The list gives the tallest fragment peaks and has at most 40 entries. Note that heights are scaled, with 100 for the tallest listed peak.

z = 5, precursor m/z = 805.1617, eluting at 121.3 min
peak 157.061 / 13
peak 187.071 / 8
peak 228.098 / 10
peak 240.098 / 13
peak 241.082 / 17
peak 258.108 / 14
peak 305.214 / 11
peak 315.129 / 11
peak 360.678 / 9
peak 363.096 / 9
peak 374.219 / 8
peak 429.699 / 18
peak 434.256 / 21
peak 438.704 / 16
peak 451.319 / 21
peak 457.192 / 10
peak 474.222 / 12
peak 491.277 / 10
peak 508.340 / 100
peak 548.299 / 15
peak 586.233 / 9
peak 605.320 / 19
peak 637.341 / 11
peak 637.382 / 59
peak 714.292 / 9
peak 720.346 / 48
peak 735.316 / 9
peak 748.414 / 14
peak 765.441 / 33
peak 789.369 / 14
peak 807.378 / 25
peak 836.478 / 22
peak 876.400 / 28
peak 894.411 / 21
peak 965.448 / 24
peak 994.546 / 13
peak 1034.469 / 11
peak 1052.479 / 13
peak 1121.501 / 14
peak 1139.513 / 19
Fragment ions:
187.071,internal GE
240.098,internal EQ-H2O
258.108,internal EQ
305.214,intact tag
315.129,internal EQG
363.096,internal C(+57.02)SD
374.219,y4-H2O(2+)
434.256,b1
451.319,y1
457.192,internal PTEE
491.277,b2
508.340,y2
548.299,b3
586.233,internal PTEEE
605.320,b4
637.382,y3
714.292,internal PTEEEQ
720.346,b5
748.414,y4-NH3
765.441,y4
789.369,b6-H2O
807.378,b6
836.478,y5
876.400,b7-H2O
894.411,b7
965.448,b8
994.546,y7
1034.469,b9-H2O
1052.479,b9
1121.501,b10-H2O
1139.513,b10
Match: (+304.21)-EGGGDSSASSPTEEEQEQGEIGAC(+57.02)SDEGTAQEGK(+304.21)
Confidence: 90%
Alternative assignments: none
Modifications: a TMTpro tag on the N-terminus, carbamidomethylation on C24 and a TMTpro tag on K34
Precursor mass error: -0.7 ppm
Matched intensity: 85%
Bond coverage: 16 of 33
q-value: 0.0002
Observed mass: 4020.772 Da
Stretches of unproven order: P11-E27, G28-T29

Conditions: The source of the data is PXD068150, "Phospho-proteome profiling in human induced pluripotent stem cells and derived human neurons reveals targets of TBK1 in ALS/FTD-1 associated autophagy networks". Species: Homo sapiens. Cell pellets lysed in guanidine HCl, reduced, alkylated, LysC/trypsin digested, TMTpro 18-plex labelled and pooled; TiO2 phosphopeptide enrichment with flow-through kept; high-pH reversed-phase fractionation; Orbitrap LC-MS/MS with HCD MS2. The peptides come from proteins digested with trypsin. Precursors were fragmented using HCD.